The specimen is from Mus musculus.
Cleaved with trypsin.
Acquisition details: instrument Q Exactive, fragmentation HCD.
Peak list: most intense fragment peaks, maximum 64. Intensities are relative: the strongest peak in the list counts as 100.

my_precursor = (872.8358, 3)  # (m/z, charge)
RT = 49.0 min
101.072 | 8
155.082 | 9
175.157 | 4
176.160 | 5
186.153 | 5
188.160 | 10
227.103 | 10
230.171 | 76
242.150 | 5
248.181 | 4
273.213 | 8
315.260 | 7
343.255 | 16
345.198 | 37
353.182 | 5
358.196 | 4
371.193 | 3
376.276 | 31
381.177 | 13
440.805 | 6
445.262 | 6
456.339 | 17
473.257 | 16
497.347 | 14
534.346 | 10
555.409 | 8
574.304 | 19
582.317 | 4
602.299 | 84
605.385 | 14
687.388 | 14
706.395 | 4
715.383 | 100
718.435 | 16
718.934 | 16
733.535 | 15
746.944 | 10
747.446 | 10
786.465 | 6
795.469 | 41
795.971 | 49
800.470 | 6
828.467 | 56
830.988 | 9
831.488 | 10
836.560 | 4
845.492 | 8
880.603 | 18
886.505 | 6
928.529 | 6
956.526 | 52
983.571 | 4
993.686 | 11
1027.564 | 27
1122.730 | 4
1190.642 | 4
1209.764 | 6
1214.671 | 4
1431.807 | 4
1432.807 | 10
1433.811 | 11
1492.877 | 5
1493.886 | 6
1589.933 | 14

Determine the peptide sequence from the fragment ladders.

Precursor m/z 872.8358, charge 3+, neutral mass 2615.486 Da.

y series, C-terminal residue first, counted from water plus a proton (19.018):
y1 376.276: +357.258 = K(+229.16)
y2 733.535: +357.259 = K(+229.16)
y3 880.603: +147.068 = F
y4 993.686: +113.083 = L/I
y5 1122.730: +129.044 = E
y6 1209.764: +87.034 = S
y? 1492.877: +283.113 = a gap that fits P + W (order open)
y? 1589.933: +97.056 = P
Gap from the last y ion to MH+: 1026.56 = a stretch of undetermined residues

Beginning at a proton (1.007), read the b ions from the N-terminus:
b1 345.198: +344.191 = D with the terminal +229.16
b2 473.257: +128.059 = Q
b3 602.299: +129.042 = E
b4 715.383: +113.084 = L/I
b5 828.467: +113.084 = L/I
b6 956.526: +128.059 = Q
b7 1027.564: +71.038 = A

Putting the steps together: [+229.1629]-DQELLQAP{283.113}SELFK[+229.1629]K[+229.1629]. This is not a full sequence. Each L may be isoleucine.

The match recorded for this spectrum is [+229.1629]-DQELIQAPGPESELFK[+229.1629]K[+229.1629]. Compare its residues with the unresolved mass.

- GPE: calculated 283.117, observed 283.113
Peptide mass: 2615.478 Da (calculated).

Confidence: secure
Assigned peaks:
b4	715.383
b3	602.299
cleaved tag	230.171
b5	828.467
b6	956.526
y10^2 iso1	795.971
y10^2	795.469
b1	345.198
y1	376.276
b7	1027.564
a3	574.304
y3	880.603
y8^2 iso1	718.934
b2	473.257
y8^2	718.435
y2	733.535
y6^2	605.385
a4	687.388
y4^2	497.347
y10	1589.933
internal-PGPE	381.177
y4	993.686
internal-PE	227.103
y9^2 iso1	747.446
y11^2 iso1	831.488
y9^2	746.944
internal-PG	155.082
y11^2	830.988
immonium Q	101.072
y3^2	440.805
a2	445.262
a5	800.470
a6	928.529
y9 iso1	1493.886
y6	1209.764
y12-17^2	886.505
y10-18^2	786.465
internal-QEL-18	353.182
y9	1492.877
internal-IQ	242.150
y5	1122.730
internal-QEL	371.193